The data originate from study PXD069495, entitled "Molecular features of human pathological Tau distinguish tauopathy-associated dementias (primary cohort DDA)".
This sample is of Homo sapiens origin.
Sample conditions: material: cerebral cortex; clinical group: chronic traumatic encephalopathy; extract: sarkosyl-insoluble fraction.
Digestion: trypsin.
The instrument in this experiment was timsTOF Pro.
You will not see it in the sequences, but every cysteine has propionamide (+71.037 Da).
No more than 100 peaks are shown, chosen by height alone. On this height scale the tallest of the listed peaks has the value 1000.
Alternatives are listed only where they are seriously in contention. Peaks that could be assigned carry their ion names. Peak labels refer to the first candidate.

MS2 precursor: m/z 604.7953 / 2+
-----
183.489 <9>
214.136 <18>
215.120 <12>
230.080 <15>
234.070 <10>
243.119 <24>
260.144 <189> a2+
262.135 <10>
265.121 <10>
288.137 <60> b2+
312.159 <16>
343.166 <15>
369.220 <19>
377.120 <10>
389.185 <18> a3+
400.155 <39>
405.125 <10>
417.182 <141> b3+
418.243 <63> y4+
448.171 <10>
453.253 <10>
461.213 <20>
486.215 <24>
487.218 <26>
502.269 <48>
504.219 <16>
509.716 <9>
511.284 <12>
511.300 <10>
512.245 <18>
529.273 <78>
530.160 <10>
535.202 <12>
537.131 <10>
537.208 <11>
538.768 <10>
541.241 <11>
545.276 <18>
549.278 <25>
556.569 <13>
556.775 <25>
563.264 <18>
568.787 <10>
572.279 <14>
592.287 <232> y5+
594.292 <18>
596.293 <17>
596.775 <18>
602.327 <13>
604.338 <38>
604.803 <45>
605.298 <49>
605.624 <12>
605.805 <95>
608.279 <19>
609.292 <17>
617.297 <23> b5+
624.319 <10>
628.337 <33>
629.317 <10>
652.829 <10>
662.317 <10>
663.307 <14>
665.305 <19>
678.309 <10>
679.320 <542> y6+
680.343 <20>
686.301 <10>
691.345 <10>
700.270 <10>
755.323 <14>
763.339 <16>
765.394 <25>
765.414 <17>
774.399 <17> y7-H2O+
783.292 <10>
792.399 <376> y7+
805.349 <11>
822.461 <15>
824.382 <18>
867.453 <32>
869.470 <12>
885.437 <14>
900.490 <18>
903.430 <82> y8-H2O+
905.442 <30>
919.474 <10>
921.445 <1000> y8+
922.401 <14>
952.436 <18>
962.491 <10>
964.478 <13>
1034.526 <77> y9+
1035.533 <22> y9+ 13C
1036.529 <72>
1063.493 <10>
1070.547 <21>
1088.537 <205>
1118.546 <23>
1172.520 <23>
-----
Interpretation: CIELSCGSVR 0.99
Modifications: only the fixed ones
Monoisotopic mass: 1207.5689 Da
Share of listed intensity explained: 61%
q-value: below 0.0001
Taxon: Homo sapiens
Residues the ladder does not order: G7-R10